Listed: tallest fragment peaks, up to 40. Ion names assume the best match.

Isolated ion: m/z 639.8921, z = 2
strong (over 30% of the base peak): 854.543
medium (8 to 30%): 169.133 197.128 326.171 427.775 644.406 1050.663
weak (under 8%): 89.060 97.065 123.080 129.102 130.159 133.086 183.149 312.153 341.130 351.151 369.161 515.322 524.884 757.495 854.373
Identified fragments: 644.406 (y6); 757.495 (y7); 854.543 (y8); 427.775 (y8^2+); 1050.663 (y10); 326.171 (b3); 169.133 (internal PV-28); 197.128 (internal PV); 312.153 (internal DPV)
Plausible peptides:
#1 IDPVPLATLLAR (prob. 0.90)
Elemental formula: C59H103N15O16 | Precursor mass error: -0.8 ppm | Matched intensity: 77% | Cleavages seen: 5 of 11 | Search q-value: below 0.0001 | Protein: UDP-N-acetylmuramoyl-L-alanyl-D-glutamate--2,6-diaminopimelate ligase (murE, A0A9R0UBK0) | Species: Amycolatopsis mediterranei

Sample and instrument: Species sampled: Amycolatopsis mediterranei S699. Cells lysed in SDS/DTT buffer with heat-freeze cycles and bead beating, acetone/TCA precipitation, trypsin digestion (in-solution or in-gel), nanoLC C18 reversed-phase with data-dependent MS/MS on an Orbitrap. The sample was digested using trypsin. Instrument: Q Exactive.